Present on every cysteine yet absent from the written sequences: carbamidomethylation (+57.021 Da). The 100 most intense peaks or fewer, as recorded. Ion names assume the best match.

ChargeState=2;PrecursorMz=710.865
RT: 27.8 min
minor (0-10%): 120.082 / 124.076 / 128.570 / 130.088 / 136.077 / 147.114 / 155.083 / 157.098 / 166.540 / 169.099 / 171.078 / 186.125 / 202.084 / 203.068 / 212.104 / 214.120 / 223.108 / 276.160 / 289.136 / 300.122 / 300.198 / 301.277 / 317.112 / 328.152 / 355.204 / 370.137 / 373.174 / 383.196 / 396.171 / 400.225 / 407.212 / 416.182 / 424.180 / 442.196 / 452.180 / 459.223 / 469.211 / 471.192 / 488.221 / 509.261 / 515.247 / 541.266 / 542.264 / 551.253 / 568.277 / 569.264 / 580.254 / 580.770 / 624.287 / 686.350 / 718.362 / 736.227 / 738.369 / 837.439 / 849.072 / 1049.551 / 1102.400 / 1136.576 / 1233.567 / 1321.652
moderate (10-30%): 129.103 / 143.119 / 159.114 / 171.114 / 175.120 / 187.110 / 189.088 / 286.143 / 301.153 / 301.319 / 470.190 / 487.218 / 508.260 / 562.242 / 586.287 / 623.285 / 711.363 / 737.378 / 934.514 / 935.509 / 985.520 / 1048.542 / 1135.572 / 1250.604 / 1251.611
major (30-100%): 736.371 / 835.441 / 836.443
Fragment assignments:
- y1, 175.120
- y3, 407.212
- y4, 508.260
- y5, 623.285
- y6, 736.371
- y7, 835.441
- y8, 934.514
- y9, 1048.542
- y10, 1135.572
- y11, 1250.604
- y12, 1321.652
- b2, 171.114
- b3, 286.143
- b4, 373.174
- b5, 487.218
- b6, 586.287
- y2-NH3, 289.136
- y6-H2O, 718.362
- b5-H2O, 469.211
- b5-NH3, 470.190
- b6-H2O, 568.277
- b6-NH3, 569.264
- a2, 143.119
- a5, 459.223
- internal NV-CO, 186.125
- internal SN, 202.084
- internal DS, 203.068
- internal NV, 214.120
- internal SNV, 301.153
- internal DSN, 317.112
- internal DSNV, 416.182
- b5-NH3 isotope, 471.192
- b5 isotope, 488.221
- y4 isotope, 509.261
- y5 isotope, 624.287
- y6 isotope, 737.378
- y7 isotope, 836.443
- y7 2nd isotope, 837.439
- y8 isotope, 935.509
- y9 isotope, 1049.551
- y10 isotope, 1136.576
- y11 isotope, 1251.611
Candidate sequences:
1. VADSNVVLDTTMR (0.99)
Molecular formula: C58H101N17O22S
Monoisotopic mass: 1419.7028 Da
Share of listed intensity explained: 69%
Bond coverage: 11 of 12
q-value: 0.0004
From protein: Cartilage oligomeric matrix protein (COMP, P49747)
Specificity: one end was not made by the enzyme
Order taken from the database: T11-M12

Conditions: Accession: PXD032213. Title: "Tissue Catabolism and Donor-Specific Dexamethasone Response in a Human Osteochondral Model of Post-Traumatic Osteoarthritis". Taxon: Homo sapiens. Experimental condition: material: explant culture medium; clinical group: normal (Collins grade 0-1); treatment: mechanical injury + TNF-alpha/IL-6/sIL-6R; dose: 60% strain impact; 25 ng/mL TNF-alpha + 50 ng/mL IL-6 + 250 ng/mL sIL-6R; time: pooled medium days 3-21; medium: low-glucose phenol red-free DMEM. The proteins underwent trypsin digestion. Peptides were fragmented with HCD and the spectra were recorded on Q Exactive HF-X.